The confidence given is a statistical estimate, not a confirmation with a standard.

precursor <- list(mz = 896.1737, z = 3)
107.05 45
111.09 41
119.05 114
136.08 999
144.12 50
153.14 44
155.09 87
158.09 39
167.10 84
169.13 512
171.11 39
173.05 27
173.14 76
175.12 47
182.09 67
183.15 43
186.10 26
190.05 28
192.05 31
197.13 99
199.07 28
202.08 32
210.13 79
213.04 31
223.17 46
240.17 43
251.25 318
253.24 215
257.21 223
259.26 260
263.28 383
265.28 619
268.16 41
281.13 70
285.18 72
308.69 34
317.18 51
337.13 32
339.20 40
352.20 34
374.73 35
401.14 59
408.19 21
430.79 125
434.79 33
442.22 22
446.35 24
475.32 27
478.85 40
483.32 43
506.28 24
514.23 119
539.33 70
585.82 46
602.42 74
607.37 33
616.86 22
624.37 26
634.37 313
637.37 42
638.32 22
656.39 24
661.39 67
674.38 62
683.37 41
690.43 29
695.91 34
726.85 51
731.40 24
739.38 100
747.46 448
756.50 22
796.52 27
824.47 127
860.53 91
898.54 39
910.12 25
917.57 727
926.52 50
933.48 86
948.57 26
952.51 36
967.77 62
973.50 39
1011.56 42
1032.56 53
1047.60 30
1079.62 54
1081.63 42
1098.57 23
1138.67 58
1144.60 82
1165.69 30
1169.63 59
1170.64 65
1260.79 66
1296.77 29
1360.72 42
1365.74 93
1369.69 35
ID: (+304.21)-SEILLGYLGAPVASSTGLNGPLPR
Certainty: 90%
Modified residues: a TMTpro tag on the N-terminus | Molecular formula: C115[13C]7H201N29[15N]2O36 | Explained intensity: 34% | Cleavages seen: 10 of 23 | Neutral mass: 2685.499 Da | Stretches of unproven order: S1-I3, Y7-A10, P11-V12, S15-N19, G20-P23
Peaks accounted for:
- 136.08: immonium Y
- 158.09: y_1-NH3
- 175.12: y_1
- 268.16: internal APV
- 339.20: internal LGAP
- 506.28: y_10^2+
- 539.33: y_5
- 634.37: b_3
- 674.38: y_14-H2O^2+
- 683.37: y_14^2+
- 747.46: b_4
- 860.53: b_5
- 917.57: b_6
- 1011.56: y_10
- 1098.57: y_11
- 1169.63: y_12
- 1170.64: y_12 M+1
- 1365.74: y_14

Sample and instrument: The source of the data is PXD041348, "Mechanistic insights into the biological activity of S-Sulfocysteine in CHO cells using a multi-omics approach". Origin (species): Cricetulus griseus. Conditions of this sample: run type: fraction series; strain: CHO-K1 GS; material: cells; extract: tryptic peptides, high pH reversed-phase fraction; fraction: fraction 4. Proteolysis: trypsin. Instrument | timsTOF Pro.